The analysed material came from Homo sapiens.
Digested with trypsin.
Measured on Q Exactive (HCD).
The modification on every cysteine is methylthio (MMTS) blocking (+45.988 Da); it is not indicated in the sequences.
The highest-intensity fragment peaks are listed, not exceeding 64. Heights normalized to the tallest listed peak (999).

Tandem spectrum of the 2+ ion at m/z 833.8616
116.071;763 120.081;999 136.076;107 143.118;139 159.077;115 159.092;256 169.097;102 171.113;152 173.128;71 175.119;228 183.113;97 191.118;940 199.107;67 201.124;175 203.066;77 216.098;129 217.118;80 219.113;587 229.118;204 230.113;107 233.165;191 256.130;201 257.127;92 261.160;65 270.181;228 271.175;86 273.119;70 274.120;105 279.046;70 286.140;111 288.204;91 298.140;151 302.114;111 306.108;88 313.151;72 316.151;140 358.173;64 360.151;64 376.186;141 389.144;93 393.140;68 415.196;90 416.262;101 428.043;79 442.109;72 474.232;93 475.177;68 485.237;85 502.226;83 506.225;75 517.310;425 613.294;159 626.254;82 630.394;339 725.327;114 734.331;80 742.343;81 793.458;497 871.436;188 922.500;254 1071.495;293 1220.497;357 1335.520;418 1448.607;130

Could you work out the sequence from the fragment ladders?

From precursor m/z 833.8616 and charge 2+, the neutral mass comes to 1665.709 Da.

The y series is read from the C-terminus and starts from water plus a proton (19.018):
y1 175.119: +156.101 = R
y2 288.204: +113.085 = L/I
y3 416.262: +128.058 = Q
y4 517.310: +101.048 = T
y5 630.394: +113.084 = L/I
y6 793.458: +163.064 = Y
y7 922.500: +129.042 = E
y8 1071.495: +148.995 = C(+45.99)
y9 1220.497: +149.002 = C(+45.99)
y10 1335.520: +115.023 = D
y11 1448.607: +113.087 = L/I
Delta mass, final y ion to intact peptide (MH+): 218.11 = possibly A + F (order not shown)

The steps fix [218.11]LDCCEYLTQLR, where a mass stands for residues that they leave open. Any L could be I.

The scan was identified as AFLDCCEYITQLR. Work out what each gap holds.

218.11: AF, 218.106 by calculation
Peptide mass: 1665.702 Da (calculated).

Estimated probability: 99%
What each peak is: 120.081 = F immonium, 136.076 = Y immonium, 175.119 = y1, 191.118 = a2, 201.124 = internal LD-CO, 219.113 = b2, 229.118 = internal LD, 230.113 = internal TQ, 233.165 = internal FL-CO, 261.160 = internal FL, 271.175 = y2-NH3, 279.046 = internal CE, 288.204 = y2, 376.186 = internal FLD, 416.262 = y3, 428.043 = internal CCE, 442.109 = internal CEY, 517.310 = y4, 630.394 = y5, 793.458 = y6, 922.500 = y7, 1071.495 = y8, 1220.497 = y9, 1335.520 = y10, 1448.607 = y11